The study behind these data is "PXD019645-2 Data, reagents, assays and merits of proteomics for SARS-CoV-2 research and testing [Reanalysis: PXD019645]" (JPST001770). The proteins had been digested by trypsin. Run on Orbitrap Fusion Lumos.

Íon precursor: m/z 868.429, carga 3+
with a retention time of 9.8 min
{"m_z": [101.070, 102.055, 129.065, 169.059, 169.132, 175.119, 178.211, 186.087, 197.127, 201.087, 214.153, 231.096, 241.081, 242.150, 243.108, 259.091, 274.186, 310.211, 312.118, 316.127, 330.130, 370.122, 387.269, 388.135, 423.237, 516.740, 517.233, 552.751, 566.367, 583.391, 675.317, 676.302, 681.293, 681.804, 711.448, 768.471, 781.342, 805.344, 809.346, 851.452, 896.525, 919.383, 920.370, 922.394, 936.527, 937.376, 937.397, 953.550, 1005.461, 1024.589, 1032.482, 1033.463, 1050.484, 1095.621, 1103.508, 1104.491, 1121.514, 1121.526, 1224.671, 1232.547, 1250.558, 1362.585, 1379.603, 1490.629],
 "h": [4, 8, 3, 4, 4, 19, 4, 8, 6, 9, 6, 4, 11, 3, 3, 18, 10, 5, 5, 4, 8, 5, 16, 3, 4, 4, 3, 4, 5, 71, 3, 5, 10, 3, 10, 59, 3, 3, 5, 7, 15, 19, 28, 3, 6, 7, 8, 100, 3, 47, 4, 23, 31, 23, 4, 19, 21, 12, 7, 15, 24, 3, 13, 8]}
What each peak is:
- 101.070: a1
- 102.055: Imm-E
- 129.065: AG internal
- 169.132: PV-CO internal
- 175.119: y1
- 186.087: GQ internal
- 197.127: PV internal
- 201.087: AE internal
- 214.153: a2
- 231.096: EE-CO internal
- 241.081: EE-H2O internal
- 242.150: b2
- 243.108: GQG internal
- 259.091: EE internal
- 274.186: y2
- 310.211: PVL internal
- 312.118: AEE-H2O internal
- 330.130: AEE internal
- 370.122: EEE-H2O internal
- 387.269: y3
- 388.135: EEE internal
- 423.237: b4-H2O
- 516.740: b9-H2O++
- 517.233: b9-NH3++
- 552.751: b10-NH3++
- 566.367: y5-NH3
- 583.391: y5
- 675.317: b6-H2O
- 676.302: b6-NH3
- 681.293: b12-H2O++
- 711.448: y6
- 768.471: y7
- 781.342: b14-H2O++
- 805.344: b7-NH3
- 896.525: y8
- 919.383: b8-H2O
- 920.370: b8-NH3
- 936.527: y9-NH3
- 937.397: b8
- 953.550: y9
- 1024.589: y10
- 1032.482: b9-H2O
- 1033.463: b9-NH3
- 1050.484: b9
- 1095.621: y11
- 1103.508: b10-H2O
- 1104.491: b10-NH3
- 1121.526: b10
- 1224.671: y12
- 1232.547: b11-H2O
- 1250.558: b11
- 1362.585: b12-NH3
- 1379.603: b12
- 1490.629: b13-H2O
Match: QLAQHDEDLAEEEAAGQGQPVLVR
Certainty: 99%
Chemical formula: C109H175N33O41 | Monoisotopic mass: 2602.2623 Da | Matched intensity: 92% | Bond coverage: 16 of 23 | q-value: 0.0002 | Order not shown by the fragments: Q1-L2, A3-D8, P20-V21